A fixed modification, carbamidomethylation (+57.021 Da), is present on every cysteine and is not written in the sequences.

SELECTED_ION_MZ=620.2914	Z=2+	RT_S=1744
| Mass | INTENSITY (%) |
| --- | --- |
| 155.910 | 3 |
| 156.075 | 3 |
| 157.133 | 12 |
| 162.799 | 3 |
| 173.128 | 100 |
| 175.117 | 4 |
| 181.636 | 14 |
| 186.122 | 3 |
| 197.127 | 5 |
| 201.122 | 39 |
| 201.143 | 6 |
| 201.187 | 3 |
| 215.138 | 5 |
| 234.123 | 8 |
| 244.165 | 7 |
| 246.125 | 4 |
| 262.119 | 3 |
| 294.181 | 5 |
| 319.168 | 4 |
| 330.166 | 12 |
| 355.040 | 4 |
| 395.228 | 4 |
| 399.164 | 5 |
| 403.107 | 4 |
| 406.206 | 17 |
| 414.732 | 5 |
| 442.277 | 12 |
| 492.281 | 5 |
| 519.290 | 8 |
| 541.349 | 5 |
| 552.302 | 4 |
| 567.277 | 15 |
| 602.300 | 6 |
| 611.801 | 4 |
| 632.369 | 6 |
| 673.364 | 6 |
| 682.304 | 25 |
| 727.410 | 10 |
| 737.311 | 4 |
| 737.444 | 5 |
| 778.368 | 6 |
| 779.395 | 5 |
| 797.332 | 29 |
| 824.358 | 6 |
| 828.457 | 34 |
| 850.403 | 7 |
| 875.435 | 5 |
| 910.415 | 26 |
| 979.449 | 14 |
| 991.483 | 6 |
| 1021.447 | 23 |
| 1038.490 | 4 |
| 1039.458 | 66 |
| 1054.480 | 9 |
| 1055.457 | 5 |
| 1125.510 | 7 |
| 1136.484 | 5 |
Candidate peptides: {"TVELDN[Deamidated]GDTFK": "99%"}
PTMs: deamidation on N6
Theoretical neutral mass: 1238.5667 Da
Error: +1.3 ppm
Explained intensity: 53%
Cleavages seen: 7 of 10
Observed mass: 1238.568 Da
Peak assignments:
173.13	a2
1039.46	y9
201.12	b2
797.33	y7
910.42	y8
682.30	y6
1021.45	y9-H2O
567.28	y5
330.17	b3
294.18	y2
403.11	DN[Deamidated]GD internal
395.23	y3

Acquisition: Derived from Saccharomyces cerevisiae. Sample conditions: strain: BY4741; material: isolated vacuoles; genotype: vps35 deletion; time: stationary phase. The protein sample was treated with trypsin for digestion. These are HCD spectra acquired on Orbitrap Eclipse.